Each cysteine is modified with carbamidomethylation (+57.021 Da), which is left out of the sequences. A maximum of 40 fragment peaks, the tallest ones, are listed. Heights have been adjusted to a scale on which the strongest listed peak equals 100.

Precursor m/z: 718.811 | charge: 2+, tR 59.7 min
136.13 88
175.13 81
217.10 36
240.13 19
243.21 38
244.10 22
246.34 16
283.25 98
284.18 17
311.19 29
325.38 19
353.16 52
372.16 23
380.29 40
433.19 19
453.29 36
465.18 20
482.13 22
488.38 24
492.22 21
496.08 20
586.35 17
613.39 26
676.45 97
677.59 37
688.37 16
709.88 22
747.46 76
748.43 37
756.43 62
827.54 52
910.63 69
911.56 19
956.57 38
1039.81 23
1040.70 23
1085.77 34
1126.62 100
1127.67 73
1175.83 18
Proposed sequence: FYSEYAGMTPDR (0.99)
Mods: none
Chemical formula: C64H89N15O21S
Share of listed intensity explained: 56%
Bonds covered: 6 of 11
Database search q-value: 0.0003
Source protein: Ribonucleoside-diphosphate reductase (DR_B0108, Q9RZL7)
Taxon: Deinococcus radiodurans
Measured neutral mass: 1435.607 Da
Stretches of unproven order: F1-Y2, S3-E4, G7-M8, T9-D11
Annotated peaks: y1 (175.13), y4 (488.38), y6 (676.45), y7 (747.46), y8 (910.63), y10 (1126.62), b2 (311.19), b3-H2O (380.29), a2 (283.25), prec-H2O^2 (709.88), imm(Y) (136.13), y6 iso1 (677.59), y7 iso1 (748.43), y8 iso1 (911.56), y10 iso1 (1127.67)

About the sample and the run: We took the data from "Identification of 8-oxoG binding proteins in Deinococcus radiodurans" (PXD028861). The sample analysed here came from Deinococcus radiodurans R1 = ATCC 13939 = DSM 20539. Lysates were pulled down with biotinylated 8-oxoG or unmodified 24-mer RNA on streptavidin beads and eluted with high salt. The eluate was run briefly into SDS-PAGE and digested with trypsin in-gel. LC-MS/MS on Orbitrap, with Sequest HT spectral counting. Experimental condition: strain: R1 (ATCC 13939); material: whole-cell lysate; genotype: wild type; treatment: 8-oxoG-modified RNA bait; medium: TGY; time: harvested at OD600 0.8; extract: RNA affinity pull-down eluate. Protein cleavage by trypsin. Dissociation method: HCD. The fragment scans are low resolution (about ±0.5 m/z).